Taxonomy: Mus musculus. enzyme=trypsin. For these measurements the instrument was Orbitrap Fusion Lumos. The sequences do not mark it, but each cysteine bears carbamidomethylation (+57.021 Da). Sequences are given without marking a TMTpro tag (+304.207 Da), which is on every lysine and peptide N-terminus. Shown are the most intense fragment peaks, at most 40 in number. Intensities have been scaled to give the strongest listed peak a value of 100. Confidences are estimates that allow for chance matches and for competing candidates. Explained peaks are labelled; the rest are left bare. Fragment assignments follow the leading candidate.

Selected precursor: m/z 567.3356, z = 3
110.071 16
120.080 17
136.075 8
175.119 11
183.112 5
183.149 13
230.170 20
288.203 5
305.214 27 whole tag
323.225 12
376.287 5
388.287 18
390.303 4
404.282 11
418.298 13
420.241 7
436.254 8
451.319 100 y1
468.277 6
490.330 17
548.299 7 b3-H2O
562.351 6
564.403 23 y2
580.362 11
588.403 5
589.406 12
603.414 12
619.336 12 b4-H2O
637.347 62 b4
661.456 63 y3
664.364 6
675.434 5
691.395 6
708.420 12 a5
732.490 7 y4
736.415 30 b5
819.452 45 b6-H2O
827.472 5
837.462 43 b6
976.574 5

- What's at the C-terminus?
  It is lysine (K).

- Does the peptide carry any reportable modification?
  Negative.

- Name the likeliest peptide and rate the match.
  SSSAVTMAPIK
Estimated confidence: confident, 99%

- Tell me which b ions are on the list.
  b4, b5 and b6.

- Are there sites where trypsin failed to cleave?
  No.

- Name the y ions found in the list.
  y1, y2, y3 and y4.